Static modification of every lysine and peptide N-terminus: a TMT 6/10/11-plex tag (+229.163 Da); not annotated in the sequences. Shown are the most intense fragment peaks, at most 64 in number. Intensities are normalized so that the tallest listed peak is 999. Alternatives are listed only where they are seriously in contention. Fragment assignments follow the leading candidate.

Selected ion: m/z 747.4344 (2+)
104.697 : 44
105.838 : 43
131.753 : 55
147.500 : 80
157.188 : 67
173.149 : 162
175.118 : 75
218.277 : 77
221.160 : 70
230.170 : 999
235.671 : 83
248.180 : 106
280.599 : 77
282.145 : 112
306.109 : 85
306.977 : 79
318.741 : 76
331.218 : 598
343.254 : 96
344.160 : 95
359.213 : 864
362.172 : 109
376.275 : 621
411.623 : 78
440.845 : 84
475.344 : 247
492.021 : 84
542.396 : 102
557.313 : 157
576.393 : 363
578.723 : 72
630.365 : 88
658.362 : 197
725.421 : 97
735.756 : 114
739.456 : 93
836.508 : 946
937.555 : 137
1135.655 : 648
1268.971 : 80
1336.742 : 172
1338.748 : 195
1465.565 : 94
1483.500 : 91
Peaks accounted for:
* 376.275 = y1 +K
* 475.344 = y2 +V
* 576.393 = y3 +T
* 739.456 = y4 +Y
* 836.508 = y5 +P
* 937.555 = y6 +T
* 1135.655 = y8 +PT
* 359.213 = b1 +E
* 557.313 = b3 +PT
* 658.362 = b4 +T
* 331.218 = a1
* 630.365 = a4
* 344.160 = int(TPY-18)
* 362.172 = int(TPY)
* 230.170 = intact tag
Assignment: EPTTPYTVK, 99%
Elemental formula: C63[13C]8H114N12[15N]2O20; Calculated mass: 1492.8543 Da; Mass error: -0.0 ppm; Precursor neutral mass: 1492.854 Da

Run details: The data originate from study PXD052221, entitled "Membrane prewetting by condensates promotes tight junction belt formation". The sample is from Canis lupus familiaris. Sample conditions: strain: MDCK-II. Peptides were produced with trypsin as the protease. Instrument used: Orbitrap Fusion Lumos.